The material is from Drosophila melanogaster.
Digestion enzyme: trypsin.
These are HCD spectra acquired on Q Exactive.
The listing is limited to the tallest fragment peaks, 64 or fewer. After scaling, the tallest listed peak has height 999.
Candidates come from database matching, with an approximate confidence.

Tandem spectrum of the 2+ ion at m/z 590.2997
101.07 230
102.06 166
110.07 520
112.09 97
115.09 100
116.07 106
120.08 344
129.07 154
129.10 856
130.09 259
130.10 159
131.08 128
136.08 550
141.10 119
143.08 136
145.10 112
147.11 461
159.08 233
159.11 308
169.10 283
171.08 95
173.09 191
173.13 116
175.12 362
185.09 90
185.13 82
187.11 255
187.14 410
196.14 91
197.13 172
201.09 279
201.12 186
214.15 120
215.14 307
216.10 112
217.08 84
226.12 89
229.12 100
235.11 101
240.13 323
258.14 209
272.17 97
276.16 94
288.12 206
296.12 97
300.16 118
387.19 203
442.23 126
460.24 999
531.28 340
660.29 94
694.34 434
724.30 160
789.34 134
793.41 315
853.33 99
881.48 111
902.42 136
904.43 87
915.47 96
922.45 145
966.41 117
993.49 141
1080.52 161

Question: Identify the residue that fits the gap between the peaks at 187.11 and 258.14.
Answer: The spacing comes out at 71.03. That corresponds to alanine (A), residue mass 71.04.

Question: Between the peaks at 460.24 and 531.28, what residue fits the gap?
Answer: The step is 71.04; alanine (A) has residue mass 71.04 and matches it.

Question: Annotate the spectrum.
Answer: 147.11 = y1; 276.16 = y2; 460.24 = y4; 531.28 = y5; 694.34 = y6; 793.41 = y7; 922.45 = y8; 993.49 = y9; 1080.52 = y10; 187.11 = b2; 258.14 = b3; 387.19 = b4; 904.43 = b9; 129.10 = y1-H2O; 130.09 = y1-NH3; 442.23 = y4-H2O; 169.10 = b2-H2O; 240.13 = b3-H2O; 159.11 = a2; 131.08 = int. SA-CO; 159.08 = int. SA; 173.09 = int. AE-CO; 185.09 = int. PS; 201.09 = int. AE; 217.08 = int. SE; 235.11 = int. YA; 288.12 = int. SAE; 300.16 = int. AEV; 102.06 = immonium E; 136.08 = immonium Y

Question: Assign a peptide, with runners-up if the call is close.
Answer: {"VSAEVYAPSEK": "firm, 99%"}